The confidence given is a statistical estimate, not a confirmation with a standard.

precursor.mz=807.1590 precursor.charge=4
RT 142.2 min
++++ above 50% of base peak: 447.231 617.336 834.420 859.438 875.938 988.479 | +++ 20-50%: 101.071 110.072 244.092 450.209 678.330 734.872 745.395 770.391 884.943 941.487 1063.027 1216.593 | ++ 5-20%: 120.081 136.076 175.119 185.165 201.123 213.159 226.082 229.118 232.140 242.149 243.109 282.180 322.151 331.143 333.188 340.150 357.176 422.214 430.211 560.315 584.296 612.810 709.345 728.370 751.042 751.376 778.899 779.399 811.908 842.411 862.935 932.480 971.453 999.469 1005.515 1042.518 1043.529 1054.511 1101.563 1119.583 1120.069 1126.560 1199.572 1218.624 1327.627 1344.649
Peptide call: GAPAHPGLAELGHM(ox)LAQTLQDLENQGINTGR
Conf.: 80%
Lower-ranked matches: GAPAH(ox)PGLAELGHMLAQTLQDLENQGINTGR (10%)
These differ only in where the modification sits.
Protein: Pre-B-cell leukemia transcription factor-interacting protein 1 (Pbxip1, Q3TVI8)
Species: Mus musculus
Fragment ions (top candidate): 175.119 -> y1, 232.140 -> y2, 333.188 -> y3, 447.231 -> y4, 560.315 -> y5, 617.336 -> y6, 745.395 -> y7, 859.438 -> y8, 988.479 -> y9, 1101.563 -> y10, 1216.593 -> y11, 1344.649 -> y12, 842.411 -> y23^3, 678.330 -> b14^2, 734.872 -> b15^2, 770.391 -> b16^2, 834.420 -> b17^2, 884.943 -> b18^2, 941.487 -> b19^2, 1005.515 -> b20^2, 1063.027 -> b21^2, 728.370 -> y7-17, 971.453 -> y9-17, 1199.572 -> y11-17, 1327.627 -> y12-17, 875.938 -> b18-18^2, 932.480 -> b19-18^2, 1054.511 -> b21-17^2, 101.071 -> a2, 201.123 -> int. DL-28, 229.118 -> int. DL, 242.149 -> int. LQ, 243.109 -> int. NQ, 244.092 -> int. QD, 357.176 -> int. LQD, 110.072 -> H immonium

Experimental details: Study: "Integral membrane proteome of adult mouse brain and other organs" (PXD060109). The material is from Mus musculus. Recorded for this sample: genotype: wild type; material: skeletal muscle; extract: integral membrane fraction (carbonate-extracted); time: adult. Protein cleavage by trypsin.